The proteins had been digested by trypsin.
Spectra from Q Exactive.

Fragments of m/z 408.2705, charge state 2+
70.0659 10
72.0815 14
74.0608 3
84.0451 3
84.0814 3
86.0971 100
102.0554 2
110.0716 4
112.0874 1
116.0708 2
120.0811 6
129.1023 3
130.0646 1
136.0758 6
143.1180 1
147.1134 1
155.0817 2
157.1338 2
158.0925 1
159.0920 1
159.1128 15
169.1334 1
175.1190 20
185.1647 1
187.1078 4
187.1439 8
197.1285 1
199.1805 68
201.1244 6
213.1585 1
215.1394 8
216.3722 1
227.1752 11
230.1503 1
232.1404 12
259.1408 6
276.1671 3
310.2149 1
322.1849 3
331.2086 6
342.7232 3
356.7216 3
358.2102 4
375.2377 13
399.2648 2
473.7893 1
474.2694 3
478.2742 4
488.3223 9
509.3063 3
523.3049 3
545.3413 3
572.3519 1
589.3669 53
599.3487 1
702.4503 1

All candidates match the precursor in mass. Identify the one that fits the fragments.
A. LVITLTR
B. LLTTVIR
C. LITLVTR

C
Tally of matched b and y ions: 4 for A, 5 for B and 7 for C.

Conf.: near certain, 99%
Annotated peaks: y1+ +R = 175.1190 | y2+ +T = 276.1671 | y3+ +V = 375.2377 | y4+ +L = 488.3223 | y5+ +T = 589.3669 | y6+ +I = 702.4503 | b2+ +LI = 227.1752 | y1-NH3+ = 158.0925 | y2-NH3+ = 259.1408 | y3-NH3+ = 358.2102 | y6-H2O++ = 342.7232 | b3-H2O+ = 310.2149 | a2+ = 199.1805 | precursor-H2O++ = 399.2648 | LV-CO internal = 185.1647 | IT-CO internal = 187.1439 | IT-H2O internal = 197.1285 | VT internal = 201.1244 | LV internal = 213.1585 | IT internal = 215.1394 | V immonium = 72.0815 | T immonium = 74.0608 | L/I immonium = 86.0971 | R-NH3 immonium = 112.0874